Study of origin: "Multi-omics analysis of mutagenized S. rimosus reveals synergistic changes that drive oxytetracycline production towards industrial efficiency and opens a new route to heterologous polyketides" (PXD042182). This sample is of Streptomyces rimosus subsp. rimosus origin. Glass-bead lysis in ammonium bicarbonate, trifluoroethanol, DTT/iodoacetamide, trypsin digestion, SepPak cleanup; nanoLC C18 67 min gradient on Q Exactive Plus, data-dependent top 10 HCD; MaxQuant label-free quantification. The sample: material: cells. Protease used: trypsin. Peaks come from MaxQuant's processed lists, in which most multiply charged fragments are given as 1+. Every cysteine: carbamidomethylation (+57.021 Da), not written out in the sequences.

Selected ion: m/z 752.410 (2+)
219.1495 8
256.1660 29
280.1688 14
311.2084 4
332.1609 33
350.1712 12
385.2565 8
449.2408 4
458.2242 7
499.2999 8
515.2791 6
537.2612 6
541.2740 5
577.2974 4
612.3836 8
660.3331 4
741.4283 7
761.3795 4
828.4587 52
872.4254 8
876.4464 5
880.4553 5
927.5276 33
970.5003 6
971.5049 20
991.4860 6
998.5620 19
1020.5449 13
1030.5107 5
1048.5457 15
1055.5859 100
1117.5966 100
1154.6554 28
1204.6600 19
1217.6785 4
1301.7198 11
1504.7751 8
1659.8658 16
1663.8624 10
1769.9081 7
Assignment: TTFVGAVSEINPLR
Reliability: 99%
Close rivals: -
Share of listed intensity explained: 50% | Stretches of unproven order: P12-R14
Assigned peaks: b3-H2O 332.1609; b3 350.1712; y3 385.2565; b4 449.2408; y4 499.2999; b6 577.2974; y5 612.3836; y6 741.4283; y7 828.4587; y8 927.5276; y9 998.5620; y10 1055.5859; y11 1154.6554; y12 1301.7198